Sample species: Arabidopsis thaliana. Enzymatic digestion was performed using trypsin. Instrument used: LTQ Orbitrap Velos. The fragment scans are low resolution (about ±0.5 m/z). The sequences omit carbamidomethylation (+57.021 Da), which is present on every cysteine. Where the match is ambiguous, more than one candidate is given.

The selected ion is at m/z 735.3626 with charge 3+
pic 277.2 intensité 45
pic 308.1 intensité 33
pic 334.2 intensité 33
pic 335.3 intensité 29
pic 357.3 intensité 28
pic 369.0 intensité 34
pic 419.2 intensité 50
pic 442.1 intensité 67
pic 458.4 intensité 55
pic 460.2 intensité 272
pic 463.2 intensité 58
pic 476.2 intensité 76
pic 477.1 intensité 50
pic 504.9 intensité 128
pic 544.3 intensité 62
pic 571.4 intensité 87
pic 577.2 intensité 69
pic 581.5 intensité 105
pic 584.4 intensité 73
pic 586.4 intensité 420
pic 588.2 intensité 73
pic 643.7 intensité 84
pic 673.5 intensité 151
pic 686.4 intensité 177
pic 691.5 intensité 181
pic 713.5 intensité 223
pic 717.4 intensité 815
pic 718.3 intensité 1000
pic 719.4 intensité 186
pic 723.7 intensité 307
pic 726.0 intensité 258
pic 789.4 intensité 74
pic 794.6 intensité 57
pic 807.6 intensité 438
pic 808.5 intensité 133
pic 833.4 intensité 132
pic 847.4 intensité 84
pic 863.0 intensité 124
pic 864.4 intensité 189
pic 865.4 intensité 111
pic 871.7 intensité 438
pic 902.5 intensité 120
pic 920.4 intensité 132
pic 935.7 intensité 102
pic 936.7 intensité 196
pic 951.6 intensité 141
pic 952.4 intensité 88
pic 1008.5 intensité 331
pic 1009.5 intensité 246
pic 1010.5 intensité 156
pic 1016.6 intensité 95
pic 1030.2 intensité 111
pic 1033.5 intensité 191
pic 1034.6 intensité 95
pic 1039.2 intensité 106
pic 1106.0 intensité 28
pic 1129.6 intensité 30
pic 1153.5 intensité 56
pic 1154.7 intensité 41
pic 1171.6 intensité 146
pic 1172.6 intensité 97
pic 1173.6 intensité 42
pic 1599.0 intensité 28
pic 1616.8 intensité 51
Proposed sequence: (+27.99)-SAFEKLESIYGSFEKPSEK
Conf.: leaning
Could also be: S(+27.99)AFEKLESIYGSFEKPSEK [doubtful]
Precursor neutral mass: 2203.066 Da
Peak assignments, assuming the first: 334.2 b3; 442.1 y4-H2O; 460.2 y4; 463.2 b4; 476.2 y8^2; 504.9 y9^2; 577.2 y10-H2O^2; 581.5 y15^3; 586.4 y10^2; 588.2 y5; 643.7 b17^3; 673.5 y17^3; 686.4 y12^2; 717.4 y6; 807.6 y14^2; 833.4 b7; 847.4 y7-NH3; 864.4 y7; 865.4 y7 isotope; 871.7 y15^2; 920.4 b8; 951.6 y8; 952.4 y8 isotope; 1008.5 y9; 1033.5 b9; 1034.6 b9 isotope; 1153.5 y10-H2O; 1154.7 y10-H2O isotope; 1171.6 y10; 1172.6 y10 isotope; 1616.8 b14